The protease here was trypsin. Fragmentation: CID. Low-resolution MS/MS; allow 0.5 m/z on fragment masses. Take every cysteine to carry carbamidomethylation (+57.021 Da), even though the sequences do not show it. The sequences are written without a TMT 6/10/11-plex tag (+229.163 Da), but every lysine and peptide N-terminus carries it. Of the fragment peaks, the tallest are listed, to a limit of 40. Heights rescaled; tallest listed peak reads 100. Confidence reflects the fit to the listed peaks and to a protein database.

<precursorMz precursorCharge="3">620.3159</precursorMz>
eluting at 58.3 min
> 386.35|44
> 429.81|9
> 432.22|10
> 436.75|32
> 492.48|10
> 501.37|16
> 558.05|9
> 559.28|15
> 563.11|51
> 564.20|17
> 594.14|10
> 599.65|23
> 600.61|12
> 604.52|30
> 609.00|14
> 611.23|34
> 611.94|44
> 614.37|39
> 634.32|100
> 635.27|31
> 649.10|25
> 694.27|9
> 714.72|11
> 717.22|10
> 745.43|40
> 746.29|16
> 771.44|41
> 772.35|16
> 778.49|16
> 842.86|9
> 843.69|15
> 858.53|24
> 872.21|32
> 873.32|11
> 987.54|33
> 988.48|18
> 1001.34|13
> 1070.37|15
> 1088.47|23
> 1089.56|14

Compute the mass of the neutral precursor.
The neutral mass is 1857.926 Da, from (m/z − 1.00728) × 3.

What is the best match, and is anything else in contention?
IESWLETHAMQER (99%)

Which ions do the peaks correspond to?
- 634.32: y5
- 563.11: y4
- 386.35: y6^2
- 771.44: y6
- 745.43: b4
- 614.37: parent-H2O^3
- 987.54: b6
- 436.75: y7^2
- 635.27: y5+i
- 604.52: b8-H2O^2
- 649.10: b9^2
- 858.53: b5
- 1088.47: b7
- 988.48: b6+i
- 564.20: y4+i
- 746.29: b4+i
- 772.35: y6+i
- 778.49: b11^2
- 501.37: y8^2
- 559.28: b3
- 1089.56: b7+i
- 1001.34: y8
- 714.72: b10^2
- 432.22: y3
- 842.86: b12^2
- 694.27: y11^2
- 429.81: b5^2
- 558.05: y9^2